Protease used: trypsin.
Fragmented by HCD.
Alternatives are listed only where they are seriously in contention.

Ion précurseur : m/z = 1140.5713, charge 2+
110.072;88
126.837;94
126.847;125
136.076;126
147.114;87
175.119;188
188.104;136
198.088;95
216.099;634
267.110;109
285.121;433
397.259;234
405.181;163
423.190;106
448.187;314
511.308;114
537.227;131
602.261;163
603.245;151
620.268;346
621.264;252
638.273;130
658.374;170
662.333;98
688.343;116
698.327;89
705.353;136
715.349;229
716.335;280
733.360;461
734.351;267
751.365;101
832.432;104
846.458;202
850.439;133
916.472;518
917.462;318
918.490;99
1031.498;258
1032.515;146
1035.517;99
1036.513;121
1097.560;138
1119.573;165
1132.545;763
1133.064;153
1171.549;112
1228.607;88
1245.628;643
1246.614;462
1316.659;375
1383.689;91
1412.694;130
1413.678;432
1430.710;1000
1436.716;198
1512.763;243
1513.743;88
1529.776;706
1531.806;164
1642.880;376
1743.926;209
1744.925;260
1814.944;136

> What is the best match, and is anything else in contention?
NTSYATLVNALTDSGNFNHLK
ID confidence: 0.99

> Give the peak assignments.
| m/z | ion |
|---|---|
| 147.114 | y(1) +K |
| 397.259 | y(3) +HL |
| 511.308 | y(4) +N |
| 658.374 | y(5) +F |
| 916.472 | y(8) +SGN |
| 1031.498 | y(9) +D |
| 1132.545 | y(10) +T |
| 1245.628 | y(11) +L |
| 1316.659 | y(12) +A |
| 1430.710 | y(13) +N |
| 1529.776 | y(14) +V |
| 1642.880 | y(15) +L |
| 1743.926 | y(16) +T |
| 1814.944 | y(17) +A |
| 216.099 | b(2) +NT |
| 537.227 | b(5) +SYA |
| 638.273 | b(6) +T |
| 751.365 | b(7) +L |
| 850.439 | b(8) +V |
| 1035.517 | b(10) +NA |
| 1228.607 | y(11)-NH3 |
| 1412.694 | y(13)-H2O |
| 1413.678 | y(13)-NH3 |
| 1512.763 | y(14)-NH3 |
| 198.088 | b(2)-H2O |
| 285.121 | b(3)-H2O |
| 448.187 | b(4)-H2O |
| 620.268 | b(6)-H2O |
| 621.264 | b(6)-NH3 |
| 733.360 | b(7)-H2O |
| 734.351 | b(7)-NH3 |
| 832.432 | b(8)-H2O |
| 188.104 | a(2) |
| 423.190 | int. TSYA |
| 110.072 | imm. H |
| 136.076 | imm. Y |
| 1036.513 | b(10) iso1 |
| 1744.925 | y(16) iso1 |

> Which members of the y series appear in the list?
y1, y3, y4, y5, y8, y9, y10, y11, y12, y13, y14, y15, y16 and y17.

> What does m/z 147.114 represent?
m/z 147.114 = y(1); the last residue (K), charge 1+.

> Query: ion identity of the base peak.
Identity of m/z 1430.710: y(13) - the last 13 residues (NALTDSGNFNHLK), charge 1+.

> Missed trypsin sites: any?
Count: 0.